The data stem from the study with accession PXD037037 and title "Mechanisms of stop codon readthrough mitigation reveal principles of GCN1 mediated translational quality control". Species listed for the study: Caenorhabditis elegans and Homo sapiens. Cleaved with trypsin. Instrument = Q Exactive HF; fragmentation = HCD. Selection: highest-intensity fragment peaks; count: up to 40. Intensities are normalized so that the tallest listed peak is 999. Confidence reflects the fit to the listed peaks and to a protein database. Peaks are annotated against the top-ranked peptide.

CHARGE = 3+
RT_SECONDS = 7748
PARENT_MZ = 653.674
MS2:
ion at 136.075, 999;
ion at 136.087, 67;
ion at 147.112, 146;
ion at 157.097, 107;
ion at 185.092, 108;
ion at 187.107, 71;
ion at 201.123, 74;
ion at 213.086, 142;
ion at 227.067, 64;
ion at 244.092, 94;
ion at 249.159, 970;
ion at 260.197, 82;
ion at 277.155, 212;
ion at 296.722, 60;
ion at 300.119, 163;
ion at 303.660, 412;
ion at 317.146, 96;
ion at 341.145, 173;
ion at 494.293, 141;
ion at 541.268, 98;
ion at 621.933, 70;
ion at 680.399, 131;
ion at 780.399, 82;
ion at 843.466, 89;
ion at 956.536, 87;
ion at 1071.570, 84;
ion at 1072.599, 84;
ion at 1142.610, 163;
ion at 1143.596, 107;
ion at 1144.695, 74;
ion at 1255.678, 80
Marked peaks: {"Imm-Y": 136.075, "y1": 147.112, "internal SP-CO": 157.097, "internal SP": 185.092, "internal IS": 201.123, "internal PD": 213.086, "internal DQ": 244.092, "a2": 249.159, "y2": 260.197, "b2": 277.155, "internal SPD": 300.119, "internal PDQ": 341.145, "y4": 494.293, "y5": 680.399, "y6": 843.466, "y7": 956.536, "y8": 1071.570, "y9": 1142.610, "y10": 1255.678}
Proposed sequence: YISPDQLADLYK[Carboxymethyl]SFIK
Estimated confidence: 75%
Measured neutral mass: 1958.000 Da